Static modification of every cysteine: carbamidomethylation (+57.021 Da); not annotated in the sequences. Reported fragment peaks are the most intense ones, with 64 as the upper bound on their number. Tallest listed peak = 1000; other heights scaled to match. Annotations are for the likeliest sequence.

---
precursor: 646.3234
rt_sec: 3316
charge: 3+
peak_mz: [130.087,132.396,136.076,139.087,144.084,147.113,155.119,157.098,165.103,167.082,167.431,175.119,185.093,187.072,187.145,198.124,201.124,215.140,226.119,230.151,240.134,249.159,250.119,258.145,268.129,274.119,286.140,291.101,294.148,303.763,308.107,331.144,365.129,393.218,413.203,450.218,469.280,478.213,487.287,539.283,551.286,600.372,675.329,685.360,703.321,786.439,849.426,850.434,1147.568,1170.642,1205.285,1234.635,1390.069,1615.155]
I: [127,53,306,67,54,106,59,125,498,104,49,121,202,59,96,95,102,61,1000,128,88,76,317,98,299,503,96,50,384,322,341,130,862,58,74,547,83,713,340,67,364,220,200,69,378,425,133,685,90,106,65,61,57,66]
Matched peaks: 147.113 [y1 +K], 294.148 [y2 +M[Oxidation]], 393.218 [y3 +V], 551.286 [y5 +GT], 850.434 [y8 +GEL], 1234.635 [y12], 308.107 [b2 +FC], 365.129 [b3 +G], 478.213 [b4 +L], 703.321 [b6 +PQ], 130.087 [y1-17], 230.151 [y2-64], 487.287 [y5-64], 600.372 [y6-64], 786.439 [y8-64], 1170.642 [y12-64], 450.218 [a4], 675.329 [a6], 240.134 [int(TVG-18)], 258.145 [int(TVG)], 268.129 [int(PST-18)], 286.140 [int(PST)], 331.144 [int(CGL)]
Rank 1: FCGLPQPSTVGELGTVM[Oxidation]K
Probability correct: 99%
Mods: oxidation on M17; Elemental formula: C84H137N21O27S2; Monoisotopic mass: 1935.9434 Da; Bond coverage: 9 of 17; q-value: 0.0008; Protein's organism: Equus caballus; Neutral mass: 1935.948 Da; Order not fixed by the main ion series: F1-C2, P5-Q6, P7-V10, G11-L13, G14-T15

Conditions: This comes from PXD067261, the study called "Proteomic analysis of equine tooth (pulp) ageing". The biological material was derived from Equus caballus. The sample: material: dental pulp of cheek tooth; extract: guanidine hydrochloride extract. The digest was prepared with trypsin. The mass spectrometer was Q Exactive HF.